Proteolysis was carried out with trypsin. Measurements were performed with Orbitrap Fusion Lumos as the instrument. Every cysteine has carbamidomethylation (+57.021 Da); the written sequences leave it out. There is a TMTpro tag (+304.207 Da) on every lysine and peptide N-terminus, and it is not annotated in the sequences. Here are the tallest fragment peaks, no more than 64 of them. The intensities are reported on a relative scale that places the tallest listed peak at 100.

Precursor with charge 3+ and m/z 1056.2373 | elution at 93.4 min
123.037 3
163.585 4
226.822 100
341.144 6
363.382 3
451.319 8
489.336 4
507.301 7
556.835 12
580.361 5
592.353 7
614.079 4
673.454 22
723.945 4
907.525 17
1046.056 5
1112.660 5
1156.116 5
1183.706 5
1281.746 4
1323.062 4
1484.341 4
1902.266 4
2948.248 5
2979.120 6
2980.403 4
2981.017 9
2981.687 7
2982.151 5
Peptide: LAIAPENVAYVGDDLIDWPVMEK
Conf.: 0.90
Competing matches: none
Formula: C133[13C]14H230N28[15N]4O42S
Theoretical neutral mass: 3165.6917 Da
Mass error: -0.5 ppm
Backbone bonds with an ion: 7 of 22
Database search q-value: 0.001
Observed mass: 3165.690 Da
Explained peaks: 341.144: internal-PEN, 451.319: y(1), 489.336: b(2), 580.361: y(2), 673.454: b(4), 907.525: y(5), 1112.660: b(8), 1183.706: b(9)